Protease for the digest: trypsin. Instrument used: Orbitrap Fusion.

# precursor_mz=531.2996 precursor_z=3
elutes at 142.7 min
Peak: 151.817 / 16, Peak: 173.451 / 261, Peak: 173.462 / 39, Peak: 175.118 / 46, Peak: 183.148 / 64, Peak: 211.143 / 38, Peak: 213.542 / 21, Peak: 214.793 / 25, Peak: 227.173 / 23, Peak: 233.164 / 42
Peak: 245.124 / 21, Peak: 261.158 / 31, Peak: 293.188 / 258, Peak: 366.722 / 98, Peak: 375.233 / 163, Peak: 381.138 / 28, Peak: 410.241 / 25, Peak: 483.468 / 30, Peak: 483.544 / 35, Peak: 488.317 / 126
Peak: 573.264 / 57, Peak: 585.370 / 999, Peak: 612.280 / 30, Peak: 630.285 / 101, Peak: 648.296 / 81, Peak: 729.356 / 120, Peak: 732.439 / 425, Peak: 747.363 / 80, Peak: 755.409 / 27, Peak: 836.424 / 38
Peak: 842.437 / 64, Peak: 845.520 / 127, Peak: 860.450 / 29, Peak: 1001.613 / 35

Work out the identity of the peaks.
y1 (175.118), y3 (375.233), y4 (488.317), y5 (585.370), y5 2+ (293.188), y6 (732.439), y6 2+ (366.722), y7 (845.520), y9 (1001.613), b7 (648.296), b8 (747.363), b9 (860.450), y2-NH3 (245.124), b6-H2O (573.264), b7-H2O (630.285), b8-H2O (729.356), b9-H2O (842.437), internal-PI-CO (183.148), internal-PI (211.143), internal-IL (227.173), internal-IF-CO (233.164), internal-IF (261.158)

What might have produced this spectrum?
FGDATVGVIFPILSR (0.99)

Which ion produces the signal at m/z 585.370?
The m/z 585.370 peak is y5, meaning the last 5 residues (PILSR), charge 1+.